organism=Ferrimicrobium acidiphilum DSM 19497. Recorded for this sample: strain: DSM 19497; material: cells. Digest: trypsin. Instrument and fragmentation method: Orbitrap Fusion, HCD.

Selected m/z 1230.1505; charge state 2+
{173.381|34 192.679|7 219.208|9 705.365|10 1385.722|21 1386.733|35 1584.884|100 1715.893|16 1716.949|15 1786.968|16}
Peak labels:
1584.884  y14
1715.893  y15
1786.968  y16
Putative peptide: IEETSLAMPATLIEIDLTTLER
Estimated probability: 0.60
Neutral mass: 2458.286 Da